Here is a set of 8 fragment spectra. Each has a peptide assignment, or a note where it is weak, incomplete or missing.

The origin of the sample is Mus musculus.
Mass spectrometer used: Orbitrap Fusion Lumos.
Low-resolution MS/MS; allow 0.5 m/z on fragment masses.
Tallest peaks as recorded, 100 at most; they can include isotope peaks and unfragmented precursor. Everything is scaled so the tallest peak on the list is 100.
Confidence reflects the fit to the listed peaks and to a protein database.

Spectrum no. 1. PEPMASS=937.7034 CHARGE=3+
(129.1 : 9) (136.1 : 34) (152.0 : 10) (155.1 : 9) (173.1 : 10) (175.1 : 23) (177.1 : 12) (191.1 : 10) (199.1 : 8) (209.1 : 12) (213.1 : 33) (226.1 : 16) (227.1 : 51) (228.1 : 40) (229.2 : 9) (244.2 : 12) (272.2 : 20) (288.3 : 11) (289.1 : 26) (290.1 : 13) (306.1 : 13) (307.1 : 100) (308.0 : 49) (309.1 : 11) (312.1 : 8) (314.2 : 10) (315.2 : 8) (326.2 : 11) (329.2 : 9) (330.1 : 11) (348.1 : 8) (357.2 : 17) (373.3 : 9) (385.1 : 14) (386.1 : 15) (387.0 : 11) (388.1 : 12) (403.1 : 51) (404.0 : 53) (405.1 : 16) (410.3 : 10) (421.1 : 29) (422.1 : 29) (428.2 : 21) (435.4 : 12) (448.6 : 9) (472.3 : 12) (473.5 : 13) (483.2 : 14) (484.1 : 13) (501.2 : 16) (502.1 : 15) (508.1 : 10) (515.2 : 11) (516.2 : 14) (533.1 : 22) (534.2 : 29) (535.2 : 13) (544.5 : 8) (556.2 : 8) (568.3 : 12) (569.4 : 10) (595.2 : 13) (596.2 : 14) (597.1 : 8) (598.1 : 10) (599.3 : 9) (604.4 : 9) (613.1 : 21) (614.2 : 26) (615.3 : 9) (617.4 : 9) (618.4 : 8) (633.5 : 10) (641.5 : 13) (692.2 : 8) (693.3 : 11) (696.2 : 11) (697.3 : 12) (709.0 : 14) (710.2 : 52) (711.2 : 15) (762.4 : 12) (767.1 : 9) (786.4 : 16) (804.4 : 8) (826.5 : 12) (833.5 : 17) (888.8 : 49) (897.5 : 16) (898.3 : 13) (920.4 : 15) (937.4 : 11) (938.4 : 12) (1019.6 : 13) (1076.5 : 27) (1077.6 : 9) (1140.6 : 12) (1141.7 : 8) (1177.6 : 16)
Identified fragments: nothing assigned
Sequence: unassigned
Measured neutral mass: 2810.088 Da

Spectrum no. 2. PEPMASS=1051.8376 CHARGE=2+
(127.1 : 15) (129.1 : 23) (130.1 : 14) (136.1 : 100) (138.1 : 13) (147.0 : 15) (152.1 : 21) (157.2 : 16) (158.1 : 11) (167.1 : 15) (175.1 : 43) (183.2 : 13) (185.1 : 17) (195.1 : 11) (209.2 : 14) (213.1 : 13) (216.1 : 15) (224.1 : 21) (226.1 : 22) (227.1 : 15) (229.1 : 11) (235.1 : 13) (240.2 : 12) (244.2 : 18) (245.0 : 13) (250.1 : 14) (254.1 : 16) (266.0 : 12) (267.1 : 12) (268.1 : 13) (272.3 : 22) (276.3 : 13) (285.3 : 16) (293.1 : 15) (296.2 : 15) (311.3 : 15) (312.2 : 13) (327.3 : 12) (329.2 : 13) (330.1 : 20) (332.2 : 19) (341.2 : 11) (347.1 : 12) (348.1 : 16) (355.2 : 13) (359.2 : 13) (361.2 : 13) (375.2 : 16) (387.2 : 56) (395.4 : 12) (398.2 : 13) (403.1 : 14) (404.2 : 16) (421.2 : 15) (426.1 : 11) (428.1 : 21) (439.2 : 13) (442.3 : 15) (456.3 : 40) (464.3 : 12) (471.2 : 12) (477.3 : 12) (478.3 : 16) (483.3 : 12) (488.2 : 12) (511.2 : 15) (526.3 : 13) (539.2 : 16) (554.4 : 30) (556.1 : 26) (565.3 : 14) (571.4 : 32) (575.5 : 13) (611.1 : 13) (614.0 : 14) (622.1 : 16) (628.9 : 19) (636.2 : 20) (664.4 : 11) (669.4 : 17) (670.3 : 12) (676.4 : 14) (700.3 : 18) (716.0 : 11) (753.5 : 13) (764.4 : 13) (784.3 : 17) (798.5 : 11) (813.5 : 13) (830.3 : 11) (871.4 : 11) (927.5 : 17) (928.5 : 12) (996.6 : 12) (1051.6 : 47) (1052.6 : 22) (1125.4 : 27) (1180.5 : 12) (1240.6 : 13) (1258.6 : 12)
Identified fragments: nothing assigned
Sequence: not identified
Measured neutral mass: 2101.661 Da

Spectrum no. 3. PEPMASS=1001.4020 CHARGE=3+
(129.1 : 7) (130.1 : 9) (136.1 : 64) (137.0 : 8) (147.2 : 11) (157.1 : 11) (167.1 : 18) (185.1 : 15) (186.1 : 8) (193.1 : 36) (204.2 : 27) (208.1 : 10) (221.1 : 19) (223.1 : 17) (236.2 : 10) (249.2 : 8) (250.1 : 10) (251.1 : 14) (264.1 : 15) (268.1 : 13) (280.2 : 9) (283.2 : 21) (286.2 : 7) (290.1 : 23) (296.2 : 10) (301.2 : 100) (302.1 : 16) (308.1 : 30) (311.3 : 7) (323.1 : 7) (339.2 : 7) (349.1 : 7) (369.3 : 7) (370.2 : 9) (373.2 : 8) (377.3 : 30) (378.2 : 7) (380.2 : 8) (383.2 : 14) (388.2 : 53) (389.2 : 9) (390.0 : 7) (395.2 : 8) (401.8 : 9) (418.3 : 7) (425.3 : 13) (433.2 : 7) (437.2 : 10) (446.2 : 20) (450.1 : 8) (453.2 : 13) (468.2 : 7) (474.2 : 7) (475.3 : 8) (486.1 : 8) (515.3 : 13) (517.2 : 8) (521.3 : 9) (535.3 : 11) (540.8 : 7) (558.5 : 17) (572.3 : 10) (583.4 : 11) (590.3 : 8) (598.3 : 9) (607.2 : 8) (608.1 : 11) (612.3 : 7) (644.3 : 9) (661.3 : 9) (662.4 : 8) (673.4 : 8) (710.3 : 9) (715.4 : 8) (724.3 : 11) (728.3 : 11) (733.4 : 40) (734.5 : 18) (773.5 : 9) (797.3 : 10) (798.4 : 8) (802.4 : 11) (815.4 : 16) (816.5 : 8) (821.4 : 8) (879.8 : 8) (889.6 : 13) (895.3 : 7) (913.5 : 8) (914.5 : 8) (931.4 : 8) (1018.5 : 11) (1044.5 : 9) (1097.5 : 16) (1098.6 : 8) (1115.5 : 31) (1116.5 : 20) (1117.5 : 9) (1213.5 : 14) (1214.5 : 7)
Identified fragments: 147.2 (y1), 204.2 (y2), 301.2 (y3), 388.2 (y4), 535.3 (y5), 733.4 (y7), 1116.5 (y10), 1213.5 (y11), 221.1 (b2), 129.1 (y1-H2O), 130.1 (y1-NH3), 283.2 (y3-H2O), 370.2 (y4-H2O), 715.4 (y7-H2O), 802.4 (y8-H3PO4), 931.4 (y9-H3PO4), 1018.5 (y10-H3PO4), 1115.5 (y11-H3PO4), 290.1 (b3-H3PO4), 453.2 (b4-H3PO4), 193.1 (a2), 515.3 (y9++ or b10-H3PO4++), 136.1 (Y immonium), 389.2 (y4 isotope), 734.5 (y7 isotope), 1117.5 (y10 isotope), 1214.5 (y11 isotope)
Sequence: GYS(+79.97)YFTGSSPPLS(+79.97)PSTPSES(+79.97)PTFSPGK
Reliability: 0.95
Explained intensity: 44% | Measured neutral mass: 3001.184 Da

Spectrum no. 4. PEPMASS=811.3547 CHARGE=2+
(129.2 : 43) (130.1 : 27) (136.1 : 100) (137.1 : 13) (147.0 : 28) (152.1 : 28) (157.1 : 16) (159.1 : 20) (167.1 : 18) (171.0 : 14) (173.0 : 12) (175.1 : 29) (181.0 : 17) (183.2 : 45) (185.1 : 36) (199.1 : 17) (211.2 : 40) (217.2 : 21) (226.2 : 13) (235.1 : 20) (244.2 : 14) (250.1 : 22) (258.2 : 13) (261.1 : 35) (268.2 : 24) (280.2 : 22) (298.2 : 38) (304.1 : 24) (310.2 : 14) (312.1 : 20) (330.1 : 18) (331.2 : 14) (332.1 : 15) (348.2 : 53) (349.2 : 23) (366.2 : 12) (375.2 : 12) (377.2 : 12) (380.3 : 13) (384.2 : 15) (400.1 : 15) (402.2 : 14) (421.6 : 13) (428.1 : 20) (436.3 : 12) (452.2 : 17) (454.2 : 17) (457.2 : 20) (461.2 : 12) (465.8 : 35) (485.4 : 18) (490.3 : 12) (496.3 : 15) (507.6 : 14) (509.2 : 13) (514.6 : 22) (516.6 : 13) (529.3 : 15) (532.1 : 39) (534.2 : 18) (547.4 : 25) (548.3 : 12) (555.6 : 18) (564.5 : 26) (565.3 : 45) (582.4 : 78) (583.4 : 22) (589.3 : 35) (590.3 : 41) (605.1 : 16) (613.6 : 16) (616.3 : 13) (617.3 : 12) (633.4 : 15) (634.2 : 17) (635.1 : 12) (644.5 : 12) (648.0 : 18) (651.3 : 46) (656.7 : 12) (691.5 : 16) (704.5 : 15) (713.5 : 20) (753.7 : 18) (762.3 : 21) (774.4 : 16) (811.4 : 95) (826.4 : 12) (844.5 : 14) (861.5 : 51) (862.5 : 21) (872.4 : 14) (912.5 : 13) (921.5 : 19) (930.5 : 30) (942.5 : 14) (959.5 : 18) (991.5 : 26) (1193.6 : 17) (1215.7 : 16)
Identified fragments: 147.0 (y1), 261.1 (y2), 348.2 (y3), 485.4 (y4), 582.4 (y5), 959.5 (y8), 211.2 (b2), 298.2 (b3), 496.3 (b5), 129.2 (y1-H2O), 651.3 (y6-H3PO4), 861.5 (y8-H3PO4), 280.2 (b3-H2O), 377.2 (b4-H2O), 565.3 (b6-H3PO4), 183.2 (a2), 942.5 (b9-H3PO4 or y8-NH3), 762.3 (p-H3PO4++), 583.4 (y5 isotope)
Sequence: LPSPTS(+79.97)PLS(+79.97)PHSNK
Reliability: 0.98
Explained intensity: 28% | Measured neutral mass: 1620.695 Da

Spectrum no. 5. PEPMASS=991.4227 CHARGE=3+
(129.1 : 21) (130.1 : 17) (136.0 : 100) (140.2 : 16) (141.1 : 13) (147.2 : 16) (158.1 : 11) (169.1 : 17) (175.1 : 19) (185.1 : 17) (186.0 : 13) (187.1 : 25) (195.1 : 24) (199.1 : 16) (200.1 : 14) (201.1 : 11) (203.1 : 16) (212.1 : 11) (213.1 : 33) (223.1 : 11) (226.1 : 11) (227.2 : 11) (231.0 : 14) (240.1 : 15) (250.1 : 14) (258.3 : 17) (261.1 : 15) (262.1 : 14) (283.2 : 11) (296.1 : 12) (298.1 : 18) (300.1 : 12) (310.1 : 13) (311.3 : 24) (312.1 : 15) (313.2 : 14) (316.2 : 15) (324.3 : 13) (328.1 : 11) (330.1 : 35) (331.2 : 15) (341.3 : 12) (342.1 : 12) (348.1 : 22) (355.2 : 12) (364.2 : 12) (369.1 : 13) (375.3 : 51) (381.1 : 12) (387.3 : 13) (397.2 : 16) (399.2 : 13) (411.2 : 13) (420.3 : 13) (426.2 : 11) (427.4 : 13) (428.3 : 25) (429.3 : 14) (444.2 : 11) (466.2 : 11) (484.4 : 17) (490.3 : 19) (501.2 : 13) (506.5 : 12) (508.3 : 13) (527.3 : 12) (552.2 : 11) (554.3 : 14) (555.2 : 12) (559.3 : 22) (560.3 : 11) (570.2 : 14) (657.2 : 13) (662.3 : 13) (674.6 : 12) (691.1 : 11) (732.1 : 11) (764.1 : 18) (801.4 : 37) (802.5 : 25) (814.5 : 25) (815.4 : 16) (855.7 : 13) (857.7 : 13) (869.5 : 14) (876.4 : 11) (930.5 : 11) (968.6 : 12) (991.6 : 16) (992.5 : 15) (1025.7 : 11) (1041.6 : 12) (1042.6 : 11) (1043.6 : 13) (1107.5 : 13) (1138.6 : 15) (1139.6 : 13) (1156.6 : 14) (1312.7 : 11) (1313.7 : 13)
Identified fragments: 175.1 (y1), 375.3 (y3), 490.3 (y4), 930.5 (y8), 1043.6 (y9), 231.0 (b2), 559.3 (y5-H3PO4), 1156.6 (y11-H3PO4), 213.1 (b2-H2O), 399.2 (b4-H2O), 203.1 (a2), 657.2 (y5 or b6-H2O)
Sequence: ETEGEEQAQLLHVSS(+79.97)PNLASDS(+79.97)DLSR
Reliability: 0.50
Other possibilities: ETEGEEQAQLLHVSS(+79.97)PNLAS(+79.97)DSDLSR - 0.25; ETEGEEQAQLLHVS(+79.97)SPNLASDS(+79.97)DLSR - 0.05; another sequence or form - 0.20
Measured neutral mass: 2971.246 Da

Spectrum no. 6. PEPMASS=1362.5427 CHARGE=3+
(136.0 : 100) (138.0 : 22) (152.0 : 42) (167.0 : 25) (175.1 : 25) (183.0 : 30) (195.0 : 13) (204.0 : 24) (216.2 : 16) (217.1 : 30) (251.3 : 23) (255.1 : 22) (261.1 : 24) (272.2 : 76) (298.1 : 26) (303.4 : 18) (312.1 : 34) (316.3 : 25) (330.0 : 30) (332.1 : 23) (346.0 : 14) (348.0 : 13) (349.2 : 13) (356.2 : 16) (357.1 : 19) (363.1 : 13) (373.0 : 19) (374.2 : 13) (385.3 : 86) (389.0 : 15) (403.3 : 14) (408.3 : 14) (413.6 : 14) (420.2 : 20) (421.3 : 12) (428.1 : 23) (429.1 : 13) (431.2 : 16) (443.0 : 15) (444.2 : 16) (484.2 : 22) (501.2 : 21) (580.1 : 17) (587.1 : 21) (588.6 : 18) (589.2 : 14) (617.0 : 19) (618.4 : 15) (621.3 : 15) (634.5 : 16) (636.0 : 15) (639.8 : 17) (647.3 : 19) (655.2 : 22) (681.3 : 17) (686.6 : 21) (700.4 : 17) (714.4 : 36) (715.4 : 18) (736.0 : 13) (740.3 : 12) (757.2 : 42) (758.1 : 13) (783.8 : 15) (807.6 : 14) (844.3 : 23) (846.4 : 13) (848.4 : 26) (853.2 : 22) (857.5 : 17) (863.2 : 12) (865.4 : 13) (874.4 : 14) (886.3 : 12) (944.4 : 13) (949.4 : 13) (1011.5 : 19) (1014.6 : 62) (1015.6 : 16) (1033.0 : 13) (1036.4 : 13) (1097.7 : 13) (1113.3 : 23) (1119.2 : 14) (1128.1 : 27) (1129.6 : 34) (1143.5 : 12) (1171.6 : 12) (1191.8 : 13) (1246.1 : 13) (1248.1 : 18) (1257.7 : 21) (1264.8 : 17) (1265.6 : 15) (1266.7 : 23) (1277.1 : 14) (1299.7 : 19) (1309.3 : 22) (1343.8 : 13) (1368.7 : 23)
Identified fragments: nothing assigned
Sequence: unassigned
Measured neutral mass: 4084.606 Da

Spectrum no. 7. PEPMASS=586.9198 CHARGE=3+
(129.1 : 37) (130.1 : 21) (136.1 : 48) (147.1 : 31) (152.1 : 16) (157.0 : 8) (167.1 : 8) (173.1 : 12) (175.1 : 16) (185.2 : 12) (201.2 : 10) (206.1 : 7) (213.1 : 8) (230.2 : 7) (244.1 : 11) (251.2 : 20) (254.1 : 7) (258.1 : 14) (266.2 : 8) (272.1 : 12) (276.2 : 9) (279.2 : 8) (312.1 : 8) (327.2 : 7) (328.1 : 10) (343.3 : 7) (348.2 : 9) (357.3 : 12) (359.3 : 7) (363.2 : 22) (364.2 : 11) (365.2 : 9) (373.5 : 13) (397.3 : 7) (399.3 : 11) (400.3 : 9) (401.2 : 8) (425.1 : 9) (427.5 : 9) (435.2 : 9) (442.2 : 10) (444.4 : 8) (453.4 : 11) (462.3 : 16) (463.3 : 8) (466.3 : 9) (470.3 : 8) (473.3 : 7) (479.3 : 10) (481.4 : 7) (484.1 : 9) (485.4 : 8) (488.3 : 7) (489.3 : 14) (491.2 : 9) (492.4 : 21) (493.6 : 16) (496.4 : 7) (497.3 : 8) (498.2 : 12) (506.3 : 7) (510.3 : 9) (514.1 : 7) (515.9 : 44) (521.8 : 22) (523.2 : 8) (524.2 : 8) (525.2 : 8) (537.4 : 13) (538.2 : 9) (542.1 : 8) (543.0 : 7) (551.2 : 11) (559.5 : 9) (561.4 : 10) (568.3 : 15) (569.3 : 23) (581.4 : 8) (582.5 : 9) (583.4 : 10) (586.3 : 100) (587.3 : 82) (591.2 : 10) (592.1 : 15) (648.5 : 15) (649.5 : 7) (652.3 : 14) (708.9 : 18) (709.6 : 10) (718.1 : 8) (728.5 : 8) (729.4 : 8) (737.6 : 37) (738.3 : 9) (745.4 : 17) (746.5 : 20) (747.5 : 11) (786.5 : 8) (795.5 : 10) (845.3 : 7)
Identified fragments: 147.1 (y1), 276.2 (y2), 363.2 (y3), 462.3 (y4), 561.4 (y5), 648.5 (y6), 745.4 (y7), 399.3 (b5), 652.3 (b8-H3PO4), 129.1 (b2 or y1-H2O), 583.4 (b7 or y11-H3PO4++)
Sequence: AGGGRPSS(+79.97)PS(+79.97)PSVVSEK
Reliability: 0.90
Other possibilities: AGGGRPS(+79.97)SPS(+79.97)PSVVSEK - 0.05
Explained intensity: 14% | Measured neutral mass: 1757.738 Da

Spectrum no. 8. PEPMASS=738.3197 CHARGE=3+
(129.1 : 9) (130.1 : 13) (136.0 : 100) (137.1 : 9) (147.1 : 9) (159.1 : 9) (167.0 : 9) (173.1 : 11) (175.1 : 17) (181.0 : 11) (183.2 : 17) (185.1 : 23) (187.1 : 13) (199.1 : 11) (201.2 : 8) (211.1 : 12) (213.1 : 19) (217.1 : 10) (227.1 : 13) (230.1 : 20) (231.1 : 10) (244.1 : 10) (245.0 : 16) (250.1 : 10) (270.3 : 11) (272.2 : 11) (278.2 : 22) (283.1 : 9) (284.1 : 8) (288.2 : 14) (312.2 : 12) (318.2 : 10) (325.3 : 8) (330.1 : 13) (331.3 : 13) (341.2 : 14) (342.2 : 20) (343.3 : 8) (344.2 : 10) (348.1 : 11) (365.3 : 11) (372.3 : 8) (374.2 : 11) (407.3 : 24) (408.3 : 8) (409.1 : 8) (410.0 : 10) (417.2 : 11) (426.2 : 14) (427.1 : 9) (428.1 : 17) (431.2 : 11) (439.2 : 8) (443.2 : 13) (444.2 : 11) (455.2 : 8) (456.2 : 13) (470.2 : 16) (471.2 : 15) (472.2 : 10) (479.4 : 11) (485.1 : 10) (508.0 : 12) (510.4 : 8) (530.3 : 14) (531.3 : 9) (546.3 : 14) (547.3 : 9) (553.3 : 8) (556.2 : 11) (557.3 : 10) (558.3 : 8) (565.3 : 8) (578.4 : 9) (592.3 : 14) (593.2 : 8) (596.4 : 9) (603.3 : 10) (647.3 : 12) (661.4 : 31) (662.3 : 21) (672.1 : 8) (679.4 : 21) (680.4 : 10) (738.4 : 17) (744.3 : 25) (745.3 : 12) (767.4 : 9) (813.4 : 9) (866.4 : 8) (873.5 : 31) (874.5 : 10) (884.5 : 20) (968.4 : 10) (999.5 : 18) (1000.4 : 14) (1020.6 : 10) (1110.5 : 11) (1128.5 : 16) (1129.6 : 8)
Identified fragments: 175.1 (y1), 288.2 (y2), 417.2 (y3), 546.3 (y4), 647.3 (y5), 744.3 (y6), 199.1 (b2), 813.4 (y7-H3PO4), 884.5 (y8-H3PO4), 565.3 (y10-H3PO4++), 661.4 (y11-H2O++), 592.3 (b6-H2O), 679.4 (b7-H3PO4), 680.4 (b7-H3PO4 isotope), 745.3 (y6 isotope)
Sequence: TPPSNLS(+79.97)PIEDAS(+79.97)PTEELR
Reliability: 0.60
Other possibilities: TPPS(+79.97)NLSPIEDAS(+79.97)PTEELR - 0.25; T(+79.97)PPSNLSPIEDAS(+79.97)PTEELR - 0.15
Measured neutral mass: 2211.937 Da